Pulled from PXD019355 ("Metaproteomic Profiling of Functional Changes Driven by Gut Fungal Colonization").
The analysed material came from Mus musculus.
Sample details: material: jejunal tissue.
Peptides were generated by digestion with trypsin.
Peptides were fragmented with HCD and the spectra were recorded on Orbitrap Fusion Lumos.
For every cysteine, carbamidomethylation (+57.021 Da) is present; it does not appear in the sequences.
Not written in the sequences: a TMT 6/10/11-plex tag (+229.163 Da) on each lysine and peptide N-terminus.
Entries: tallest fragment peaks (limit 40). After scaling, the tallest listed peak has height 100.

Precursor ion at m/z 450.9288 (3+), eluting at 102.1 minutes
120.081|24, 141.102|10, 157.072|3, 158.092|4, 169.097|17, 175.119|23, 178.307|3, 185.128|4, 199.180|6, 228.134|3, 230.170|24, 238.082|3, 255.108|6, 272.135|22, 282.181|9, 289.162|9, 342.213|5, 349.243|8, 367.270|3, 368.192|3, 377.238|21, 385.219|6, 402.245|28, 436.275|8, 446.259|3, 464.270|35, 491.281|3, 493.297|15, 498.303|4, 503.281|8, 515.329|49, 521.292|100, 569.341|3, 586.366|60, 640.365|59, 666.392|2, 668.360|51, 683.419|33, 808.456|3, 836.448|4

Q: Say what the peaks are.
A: [(120.081, "imm. F"), (141.102, "PA-CO internal"), (158.092, "y1-NH3"), (169.097, "PA internal"), (175.119, "y1"), (185.128, "AL internal"), (228.134, "IN internal"), (230.170, "cleaved tag"), (272.135, "y2-NH3"), (282.181, "PAL internal"), (289.162, "y2"), (342.213, "y6²⁺"), (349.243, "a1"), (377.238, "b1"), (385.219, "y3-NH3"), (402.245, "y3"), (436.275, "a2"), (446.259, "b2-H2O"), (464.270, "b2"), (493.297, "a3"), (498.303, "y4-NH3"), (503.281, "b3-H2O"), (515.329, "y4"), (521.292, "b3"), (569.341, "y5-NH3"), (586.366, "y5"), (640.365, "a4"), (666.392, "y6-NH3"), (668.360, "b4"), (683.419, "y6"), (808.456, "a6"), (836.448, "b6")]

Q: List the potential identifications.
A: FSGFPALINR
Estimated probability: 0.99